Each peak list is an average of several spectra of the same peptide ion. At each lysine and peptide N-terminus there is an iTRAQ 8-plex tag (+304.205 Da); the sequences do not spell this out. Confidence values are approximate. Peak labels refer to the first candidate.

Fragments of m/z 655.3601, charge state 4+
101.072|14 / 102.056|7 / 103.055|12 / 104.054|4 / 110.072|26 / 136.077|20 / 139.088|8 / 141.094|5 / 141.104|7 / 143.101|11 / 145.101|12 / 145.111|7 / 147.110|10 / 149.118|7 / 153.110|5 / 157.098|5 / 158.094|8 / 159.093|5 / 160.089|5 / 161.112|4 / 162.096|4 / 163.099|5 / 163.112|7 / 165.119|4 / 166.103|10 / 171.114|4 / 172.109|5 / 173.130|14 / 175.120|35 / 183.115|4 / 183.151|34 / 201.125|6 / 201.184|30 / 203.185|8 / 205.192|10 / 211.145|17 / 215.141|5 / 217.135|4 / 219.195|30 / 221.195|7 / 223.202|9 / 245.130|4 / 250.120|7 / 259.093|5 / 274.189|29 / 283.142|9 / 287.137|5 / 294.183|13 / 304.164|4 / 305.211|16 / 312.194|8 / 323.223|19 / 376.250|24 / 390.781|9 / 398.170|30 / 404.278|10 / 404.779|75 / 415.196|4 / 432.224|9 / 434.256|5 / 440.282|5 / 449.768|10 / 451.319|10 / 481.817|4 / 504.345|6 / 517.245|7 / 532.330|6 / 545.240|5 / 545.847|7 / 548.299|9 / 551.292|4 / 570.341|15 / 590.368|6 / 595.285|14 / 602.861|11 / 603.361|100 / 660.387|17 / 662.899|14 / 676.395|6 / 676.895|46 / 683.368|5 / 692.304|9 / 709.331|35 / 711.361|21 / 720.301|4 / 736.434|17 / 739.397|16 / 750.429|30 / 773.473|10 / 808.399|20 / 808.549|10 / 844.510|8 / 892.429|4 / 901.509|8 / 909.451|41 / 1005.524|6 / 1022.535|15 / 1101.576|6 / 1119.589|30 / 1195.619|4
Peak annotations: immonium Q (101.07), immonium E (102.06), immonium Y (136.08), y1-NH3 (158.09), internal-TV-CO (173.13), y1 (175.12), internal-TV-H2O (183.12), internal-PL-CO (183.15), internal-TV (201.13), internal-PL (211.15), internal-LT (215.14), internal-FP-CO (217.14), internal-FP (245.13), internal-PGQ (283.14), y2-NH3 (287.14), internal-PLT-H2O (294.18), y2 (304.16), intact tag (305.21), internal-PLT (312.19), b1 (376.25), internal-PGQD (398.17), b2(2+) (404.78), y3-NH3 (415.20), y3 (432.22), b4(2+) (481.82), internal-PGQDF (545.24), b5(2+) (545.85), y9-H2O(2+) (551.29), y4 (595.29), b6(2+) (603.36), b7(2+) (676.90), y5-NH3 (692.30), y5 (709.33), b8(2+) (750.43), y6 (808.40), b2 (808.55), y7-NH3 (892.43), y7 (909.45), y8-NH3 (1005.52), y8 (1022.54), y9-H2O (1101.58), y9 (1119.59)
Proposed sequence: AKPGQDFFPLTVNYQER
Conf.: secure
Mods: only the fixed ones
Chemical formula: C106[13C]14H184N30[15N]2O33
Calculated mass: 2617.4114 Da
Share of listed intensity explained: 57%
Cleavages seen: 15 of 16
Protein match: Polyribonucleotide nucleotidyltransferase (pnp, P05055)
Position in protein: 50-66
Species: Escherichia coli

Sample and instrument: The sample is from Escherichia coli. Dissociation method: HCD.